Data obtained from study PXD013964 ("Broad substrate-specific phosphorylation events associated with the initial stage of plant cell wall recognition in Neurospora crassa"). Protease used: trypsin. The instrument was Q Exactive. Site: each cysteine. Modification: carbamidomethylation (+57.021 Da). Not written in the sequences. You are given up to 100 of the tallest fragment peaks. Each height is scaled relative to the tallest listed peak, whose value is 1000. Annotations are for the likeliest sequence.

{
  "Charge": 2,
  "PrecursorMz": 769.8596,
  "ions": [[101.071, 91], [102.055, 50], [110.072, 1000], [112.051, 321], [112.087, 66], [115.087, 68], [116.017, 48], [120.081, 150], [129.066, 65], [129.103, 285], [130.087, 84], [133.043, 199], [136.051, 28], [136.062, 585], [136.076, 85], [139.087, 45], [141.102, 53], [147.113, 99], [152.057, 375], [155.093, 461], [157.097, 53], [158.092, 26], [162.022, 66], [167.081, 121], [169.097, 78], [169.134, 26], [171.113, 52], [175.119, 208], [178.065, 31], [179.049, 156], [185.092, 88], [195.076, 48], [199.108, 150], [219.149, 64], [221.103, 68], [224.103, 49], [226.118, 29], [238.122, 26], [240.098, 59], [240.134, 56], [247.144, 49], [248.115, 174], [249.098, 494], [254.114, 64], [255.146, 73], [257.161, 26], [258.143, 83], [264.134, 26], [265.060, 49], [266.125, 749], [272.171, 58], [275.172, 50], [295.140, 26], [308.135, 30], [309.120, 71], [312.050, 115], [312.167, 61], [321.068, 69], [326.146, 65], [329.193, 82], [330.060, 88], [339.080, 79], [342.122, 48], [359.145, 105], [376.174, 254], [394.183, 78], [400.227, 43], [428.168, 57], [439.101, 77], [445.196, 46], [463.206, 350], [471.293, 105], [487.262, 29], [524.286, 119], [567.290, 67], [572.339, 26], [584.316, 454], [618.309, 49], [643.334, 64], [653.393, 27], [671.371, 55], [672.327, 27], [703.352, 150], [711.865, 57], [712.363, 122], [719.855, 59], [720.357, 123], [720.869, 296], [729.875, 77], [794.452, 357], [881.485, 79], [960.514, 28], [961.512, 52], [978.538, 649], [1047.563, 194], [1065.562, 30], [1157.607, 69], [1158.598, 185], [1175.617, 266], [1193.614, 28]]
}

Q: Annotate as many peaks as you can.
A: 175.119 [y1], 272.171 [y2], 329.193 [y3], 400.227 [y4], 487.262 [y5], 584.316 [y6], 794.452 [y8], 881.485 [y9], 978.538 [y10], 266.125 [b2], 394.183 [b3], 158.092 [y1-NH3], 255.146 [y2-NH3], 312.167 [y3-NH3], 567.290 [y6-NH3], 961.512 [y10-NH3], 1047.563 [y11-H3PO4], 524.286 [y11-H3PO4++], 1175.617 [y12-H3PO4], 248.115 [b2-H2O], 249.098 [b2-NH3], 376.174 [b3-H2O], 463.206 [b4-H3PO4], 720.869 [p-H3PO4++], 129.066 [int(AG)], 157.097 [int(PS-CO)], 167.081 [int(PS-H2O)], 185.092 [int(PS)], 226.118 [int(AGP)], 265.060 [int(S[Phospho]P)], 101.071 [Imm-Q], 110.072 [Imm-H], 112.087 [Imm-R-NH3]

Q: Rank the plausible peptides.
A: HQQS[Phospho]PSPLPSAGPR
Certainty: very high, 99%

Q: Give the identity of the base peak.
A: m/z 110.072 represents Imm-H, namely the immonium ion of histidine.